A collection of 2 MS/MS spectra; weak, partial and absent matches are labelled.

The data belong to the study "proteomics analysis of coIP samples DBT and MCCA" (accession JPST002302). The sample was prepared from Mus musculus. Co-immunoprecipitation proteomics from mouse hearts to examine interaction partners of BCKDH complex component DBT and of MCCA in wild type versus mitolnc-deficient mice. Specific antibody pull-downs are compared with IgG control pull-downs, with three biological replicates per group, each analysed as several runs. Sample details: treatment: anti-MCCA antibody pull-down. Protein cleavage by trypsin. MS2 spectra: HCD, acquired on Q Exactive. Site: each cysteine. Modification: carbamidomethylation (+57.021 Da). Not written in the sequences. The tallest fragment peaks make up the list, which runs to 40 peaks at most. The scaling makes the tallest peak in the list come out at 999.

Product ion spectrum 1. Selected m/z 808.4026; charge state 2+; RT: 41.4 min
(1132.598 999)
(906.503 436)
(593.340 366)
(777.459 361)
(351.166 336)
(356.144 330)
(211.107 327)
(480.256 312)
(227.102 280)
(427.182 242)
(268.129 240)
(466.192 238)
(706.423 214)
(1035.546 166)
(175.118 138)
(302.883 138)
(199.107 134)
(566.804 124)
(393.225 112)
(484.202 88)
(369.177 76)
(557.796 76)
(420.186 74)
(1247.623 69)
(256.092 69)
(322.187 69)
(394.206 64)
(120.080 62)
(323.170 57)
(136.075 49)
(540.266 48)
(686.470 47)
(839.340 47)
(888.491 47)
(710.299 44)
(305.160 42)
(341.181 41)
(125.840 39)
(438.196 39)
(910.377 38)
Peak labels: y(1) at 175.12 | y(2) at 322.19 | y(3) at 393.23 | y(4) at 480.26 | y(5) at 593.34 | y(6) at 706.42 | y(7) at 777.46 | y(8) at 906.50 | y(9) at 1035.55 | y(10) at 1132.60 | y(10)^2 at 566.80 | y(11) at 1247.62 | b(2) at 211.11 | b(3) at 268.13 | b(4) at 369.18 | b(5) at 484.20 | b(7) at 710.30 | b(8) at 839.34 | b(9) at 910.38 | y(2)-NH3 at 305.16 | y(8)-H2O at 888.49 | y(10)-H2O^2 at 557.80 | b(4)-H2O at 351.17 | b(5)-H2O at 466.19 | a(4) at 341.18 | PE-CO internal at 199.11 | PE internal at 227.10 | N(-nh3)GT internal at 256.09 | PEE internal at 356.14 | PEEA internal at 427.18 | PEEAI internal at 540.27 | immonium F at 120.08
Top candidate: LN(-nh3)GTDPEEAILSAFR
Conf.: 0.75
Neutral mass: 1614.791 Da

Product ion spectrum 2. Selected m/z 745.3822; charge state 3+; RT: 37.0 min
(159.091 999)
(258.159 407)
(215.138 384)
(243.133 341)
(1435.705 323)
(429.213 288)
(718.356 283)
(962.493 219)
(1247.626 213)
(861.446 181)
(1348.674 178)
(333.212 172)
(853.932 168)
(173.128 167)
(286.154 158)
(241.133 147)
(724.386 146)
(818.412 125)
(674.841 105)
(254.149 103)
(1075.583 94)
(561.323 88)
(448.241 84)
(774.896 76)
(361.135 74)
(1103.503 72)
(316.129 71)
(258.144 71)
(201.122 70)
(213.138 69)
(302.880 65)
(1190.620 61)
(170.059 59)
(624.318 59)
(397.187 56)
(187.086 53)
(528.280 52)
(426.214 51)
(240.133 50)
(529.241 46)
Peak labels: y(8) at 962.49 | y(9) at 1075.58 | y(14)^2 at 853.93 | b(2) at 243.13 | b(3) at 429.21 | b(4) at 528.28 | a(2) at 215.14 | GPV internal at 254.15 | immonium W at 159.09
Top candidate: ELWVM(ox)NKIELGWQYGPVR
Conf.: 0.40
Neutral mass: 2233.125 Da